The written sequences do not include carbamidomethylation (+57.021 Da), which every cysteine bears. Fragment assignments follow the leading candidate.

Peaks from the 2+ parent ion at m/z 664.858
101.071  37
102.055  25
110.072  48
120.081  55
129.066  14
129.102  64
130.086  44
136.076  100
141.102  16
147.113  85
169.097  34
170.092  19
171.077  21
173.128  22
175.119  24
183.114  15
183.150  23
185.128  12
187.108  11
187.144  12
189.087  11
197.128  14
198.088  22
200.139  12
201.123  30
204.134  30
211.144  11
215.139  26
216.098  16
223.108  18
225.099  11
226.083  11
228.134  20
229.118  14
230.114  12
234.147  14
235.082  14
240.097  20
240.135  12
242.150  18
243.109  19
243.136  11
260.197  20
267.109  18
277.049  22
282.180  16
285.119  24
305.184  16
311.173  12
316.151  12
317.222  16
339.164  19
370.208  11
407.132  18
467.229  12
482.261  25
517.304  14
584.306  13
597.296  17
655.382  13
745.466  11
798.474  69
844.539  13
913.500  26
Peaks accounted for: 147.11 [y1 +K] | 204.13 [y2 +G] | 317.22 [y3 +I] | 517.30 [y5 +AE] | 798.47 [y8 +PAL] | 913.50 [y9 +D] | 216.10 [b3 +GGT] | 129.10 [y1-H2O] | 130.09 [y1-NH3] | 187.11 [y2-NH3] | 198.09 [b3-H2O] | 285.12 [b4-H2O] | 282.18 [PAL internal] | 316.15 [SLD internal] | 482.26 [PALAE internal] | 102.06 [Imm-E]
Candidates:
  GGTSLDPALAEIGK: very strong, 99%
Mods: none | Bond coverage: 7 of 13 | Protein's organism: Caenorhabditis elegans | Measured neutral mass: 1327.701 Da

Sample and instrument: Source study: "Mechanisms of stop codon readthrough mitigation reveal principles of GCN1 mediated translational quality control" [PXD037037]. Species in the dataset: Caenorhabditis elegans and Homo sapiens. The proteins were cleaved with trypsin. Run on Q Exactive HF, fragmented with HCD.